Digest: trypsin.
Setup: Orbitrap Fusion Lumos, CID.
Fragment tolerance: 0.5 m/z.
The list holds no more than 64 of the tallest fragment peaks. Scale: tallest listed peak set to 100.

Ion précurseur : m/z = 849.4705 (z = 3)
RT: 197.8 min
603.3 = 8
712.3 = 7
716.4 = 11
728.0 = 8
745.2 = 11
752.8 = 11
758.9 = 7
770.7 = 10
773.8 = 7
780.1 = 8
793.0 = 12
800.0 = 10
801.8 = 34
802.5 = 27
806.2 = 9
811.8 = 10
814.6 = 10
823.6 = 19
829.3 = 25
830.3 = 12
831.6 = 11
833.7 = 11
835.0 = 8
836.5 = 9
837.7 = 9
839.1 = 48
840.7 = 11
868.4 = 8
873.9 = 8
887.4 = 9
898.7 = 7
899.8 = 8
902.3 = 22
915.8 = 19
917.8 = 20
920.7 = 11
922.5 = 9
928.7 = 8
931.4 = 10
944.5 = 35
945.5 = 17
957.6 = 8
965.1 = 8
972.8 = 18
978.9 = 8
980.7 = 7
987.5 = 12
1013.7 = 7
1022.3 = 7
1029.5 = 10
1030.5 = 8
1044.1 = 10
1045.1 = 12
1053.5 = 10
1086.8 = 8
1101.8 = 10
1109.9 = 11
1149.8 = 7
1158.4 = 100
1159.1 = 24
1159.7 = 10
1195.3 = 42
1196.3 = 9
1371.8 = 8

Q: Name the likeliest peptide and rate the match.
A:
* [+229.1629]-VC[+57.0215]NLIDSGAK[+229.1629]EGASILLDGR [99%]

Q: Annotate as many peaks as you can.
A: 1158.4 b18^2 | 944.5 b6 | 801.8 y14^2 | 829.3 b5 | 823.6 b11^2 | 972.8 y17^2 | 945.5 b6 isotope | 987.5 b15^2 | 830.3 b5 isotope | 716.4 b4 | 1109.9 y19^2 | 1159.7 b9 | 1044.1 b16^2 | 1029.5 y18^2 | 814.6 b11-H2O^2 | 887.4 b13^2 | 603.3 b3

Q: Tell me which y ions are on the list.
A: y14, y17, y18 and y19.

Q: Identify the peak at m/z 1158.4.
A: Ion b18^2 is the peak at m/z 1158.4: the first 18 residues (VCNLIDSGAKEGASILLD), charge 2+.